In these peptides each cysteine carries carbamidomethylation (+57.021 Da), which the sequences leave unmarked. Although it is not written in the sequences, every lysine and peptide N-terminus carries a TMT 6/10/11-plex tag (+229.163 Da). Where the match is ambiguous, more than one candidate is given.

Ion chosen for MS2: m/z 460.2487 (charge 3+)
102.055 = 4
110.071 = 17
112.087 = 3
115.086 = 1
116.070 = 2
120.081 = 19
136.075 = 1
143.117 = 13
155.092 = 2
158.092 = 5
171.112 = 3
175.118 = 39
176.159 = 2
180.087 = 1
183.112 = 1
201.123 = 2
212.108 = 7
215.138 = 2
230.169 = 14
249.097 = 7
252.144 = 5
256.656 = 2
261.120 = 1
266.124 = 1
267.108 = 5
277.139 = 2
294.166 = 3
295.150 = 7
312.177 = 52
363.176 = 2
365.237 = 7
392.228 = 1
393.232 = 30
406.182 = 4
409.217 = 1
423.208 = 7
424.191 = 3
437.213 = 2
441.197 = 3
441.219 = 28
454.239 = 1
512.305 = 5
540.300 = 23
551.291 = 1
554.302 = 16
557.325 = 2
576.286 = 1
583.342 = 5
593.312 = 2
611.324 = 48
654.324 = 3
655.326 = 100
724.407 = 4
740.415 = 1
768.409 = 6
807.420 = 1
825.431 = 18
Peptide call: YFDLGLEHR [99%]
Chemical formula: C61[13C]4H96N15[15N]O17 | Calculated mass: 1377.7244 Da | Cleavages seen: 8 of 8 | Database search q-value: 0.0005 | From protein: Isocitrate dehydrogenase [NADP] (NEMVEDRAFT_v1g205753, A7S2F7) | Organism: Nematostella vectensis | Observed mass: 1377.724 Da | Order not fixed by the main ion series: none
Annotated peaks: {"102.06": "E immonium", "110.07": "H immonium", "112.09": "R-NH3 immonium", "120.08": "F immonium", "136.08": "Y immonium", "143.12": "internal LG-CO", "158.09": "y1-NH3", "171.11": "internal LG", "175.12": "y1", "212.11": "y3-H2O++", "230.17": "cleaved tag", "249.10": "internal EH-H2O", "267.11": "internal EH", "294.17": "y2-H2O", "295.15": "y2-NH3", "312.18": "y2", "365.24": "a1", "393.23": "b1", "423.21": "y3-H2O", "424.19": "y3-NH3", "437.21": "internal GLEH", "441.22": "y3", "454.24": "precursor-H2O+++", "512.31": "a2", "540.30": "b2", "554.30": "y4", "593.31": "y5-H2O", "611.32": "y5", "655.33": "b3", "724.41": "y6", "740.42": "a4", "768.41": "b4", "807.42": "b5-H2O", "825.43": "b5"}

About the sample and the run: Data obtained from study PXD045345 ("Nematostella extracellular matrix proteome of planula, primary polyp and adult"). Origin (species): Nematostella vectensis. Recorded for this sample: material: decellularized mesoglea (extracellular matrix). Peptides were generated by digestion with trypsin. The mass spectrometer used for acquisition was Q Exactive.